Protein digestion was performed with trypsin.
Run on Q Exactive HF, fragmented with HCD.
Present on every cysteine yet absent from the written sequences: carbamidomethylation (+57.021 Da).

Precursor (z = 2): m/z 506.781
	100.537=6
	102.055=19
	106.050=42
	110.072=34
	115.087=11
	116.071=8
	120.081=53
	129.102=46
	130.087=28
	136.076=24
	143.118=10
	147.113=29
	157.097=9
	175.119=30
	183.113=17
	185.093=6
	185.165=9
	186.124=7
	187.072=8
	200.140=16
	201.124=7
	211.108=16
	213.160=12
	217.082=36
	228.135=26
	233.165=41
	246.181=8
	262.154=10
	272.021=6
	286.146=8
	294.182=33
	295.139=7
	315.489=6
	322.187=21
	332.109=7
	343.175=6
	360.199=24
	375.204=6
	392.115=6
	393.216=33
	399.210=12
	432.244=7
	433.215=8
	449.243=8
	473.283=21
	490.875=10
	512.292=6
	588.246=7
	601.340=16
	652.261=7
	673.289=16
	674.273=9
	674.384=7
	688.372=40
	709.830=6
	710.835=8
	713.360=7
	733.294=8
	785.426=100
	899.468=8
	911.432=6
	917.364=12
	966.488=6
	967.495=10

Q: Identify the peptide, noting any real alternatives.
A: INPSQLGQR
Certainty: secure, 99%

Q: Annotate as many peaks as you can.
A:
y1	175.119
a2	200.140
b2-NH3	211.108
b2	228.135
y3-NH3	343.175
y3	360.199
y7²⁺	393.216
y4	473.283
y5	601.340
y6	688.372
y7	785.426
y8	899.468

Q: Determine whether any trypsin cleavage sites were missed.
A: Missed cleavages: none.

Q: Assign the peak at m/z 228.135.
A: The ion b2 accounts for m/z 228.135: the first 2 residues (IN), charge 1+.

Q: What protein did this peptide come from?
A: (thale cress) hypothetical protein (AN1_LOCUS26615, A0A654GDW1, Arabidopsis thaliana), residues 222 to 230 (not unique: other genes encoding it, 1).